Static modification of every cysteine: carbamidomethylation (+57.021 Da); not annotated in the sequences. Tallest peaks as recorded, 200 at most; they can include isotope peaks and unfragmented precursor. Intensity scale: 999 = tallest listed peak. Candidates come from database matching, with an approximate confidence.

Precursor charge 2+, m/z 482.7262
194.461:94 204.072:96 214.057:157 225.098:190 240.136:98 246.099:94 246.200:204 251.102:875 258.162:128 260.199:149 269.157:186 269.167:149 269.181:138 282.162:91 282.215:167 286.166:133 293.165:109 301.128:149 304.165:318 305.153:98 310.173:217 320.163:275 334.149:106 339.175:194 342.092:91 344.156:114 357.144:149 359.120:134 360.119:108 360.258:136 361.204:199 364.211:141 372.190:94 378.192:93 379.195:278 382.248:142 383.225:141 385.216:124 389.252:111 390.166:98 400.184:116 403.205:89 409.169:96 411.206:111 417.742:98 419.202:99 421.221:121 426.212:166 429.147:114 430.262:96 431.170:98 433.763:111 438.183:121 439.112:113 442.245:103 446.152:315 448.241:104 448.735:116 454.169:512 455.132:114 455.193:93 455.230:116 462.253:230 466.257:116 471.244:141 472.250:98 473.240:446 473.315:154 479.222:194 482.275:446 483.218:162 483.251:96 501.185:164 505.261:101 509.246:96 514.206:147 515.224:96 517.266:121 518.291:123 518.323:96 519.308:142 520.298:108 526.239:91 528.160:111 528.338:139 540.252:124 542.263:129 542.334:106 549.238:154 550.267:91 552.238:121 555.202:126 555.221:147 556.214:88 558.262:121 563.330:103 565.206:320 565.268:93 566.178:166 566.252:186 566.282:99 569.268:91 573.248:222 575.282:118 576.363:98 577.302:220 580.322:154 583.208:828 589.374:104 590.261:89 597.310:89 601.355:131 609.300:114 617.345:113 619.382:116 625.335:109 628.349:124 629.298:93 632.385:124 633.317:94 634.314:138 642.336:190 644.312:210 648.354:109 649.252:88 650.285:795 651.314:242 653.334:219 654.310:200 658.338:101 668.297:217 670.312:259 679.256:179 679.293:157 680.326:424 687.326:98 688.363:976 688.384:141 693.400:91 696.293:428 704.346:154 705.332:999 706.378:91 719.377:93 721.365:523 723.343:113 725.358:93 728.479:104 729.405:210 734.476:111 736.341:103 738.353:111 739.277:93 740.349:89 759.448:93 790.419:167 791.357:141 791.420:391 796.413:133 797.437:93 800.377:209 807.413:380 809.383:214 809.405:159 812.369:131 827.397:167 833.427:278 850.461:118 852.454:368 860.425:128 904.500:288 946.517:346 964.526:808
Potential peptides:
* HSDNELLH (95%)
Modifications: none; Intensity explained: 14%; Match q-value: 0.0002; Organism: Escherichia coli; Measured neutral mass: 963.438 Da
Fragment assignments: 225.098 b2 | 269.157 y2 | 304.165 y5-H2O++ | 382.248 y3 | 454.169 b4 | 565.206 b5-H2O | 566.178 b5-NH3 | 583.208 b5 | 625.335 y5 | 668.297 a6 | 679.256 b6-NH3 | 696.293 b6 | 723.343 y6-NH3 | 740.349 y6 | 791.357 b7-H2O | 809.383 b7 | 827.397 y7

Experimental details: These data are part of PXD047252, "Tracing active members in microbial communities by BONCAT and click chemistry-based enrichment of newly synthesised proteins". Species in the dataset: Saccharomyces cerevisiae and Escherichia coli str. K-12 substr. W3110. Experimental condition: extract: newly synthesised protein eluate (amino acid-blocked streptavidin beads). Peptides were generated by digestion with trypsin. The peptides were measured on Bruker Daltonics timsTOF series.